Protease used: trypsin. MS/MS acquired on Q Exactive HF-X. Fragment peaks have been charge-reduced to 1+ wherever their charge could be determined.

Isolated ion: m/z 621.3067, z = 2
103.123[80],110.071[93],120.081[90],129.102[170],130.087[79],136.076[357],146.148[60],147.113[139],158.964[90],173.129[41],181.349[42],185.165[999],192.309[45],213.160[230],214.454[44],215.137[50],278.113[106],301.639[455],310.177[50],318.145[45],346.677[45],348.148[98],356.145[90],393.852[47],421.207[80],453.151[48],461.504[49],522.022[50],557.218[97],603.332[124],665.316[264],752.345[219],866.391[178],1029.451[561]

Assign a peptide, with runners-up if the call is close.
VIYNSPEEYK (99%)

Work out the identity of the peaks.
y1 147.113
y2 310.177
y5 665.316
y6 752.345
y7 866.391
y8 1029.451
b2 213.160
y1-H2O 129.102
y1-NH3 130.087
y3-H2O 421.207
a2 185.165
int(YN) 278.113
int(PEE) 356.145
Y immonium 136.076

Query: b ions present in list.
b2.

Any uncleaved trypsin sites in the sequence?
No.

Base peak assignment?
The signal at m/z 185.165 corresponds to a2, namely the first 2 residues (VI), charge 1+, minus CO.

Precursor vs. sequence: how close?
The computed m/z is 621.3061; the error is therefore +1.0 ppm.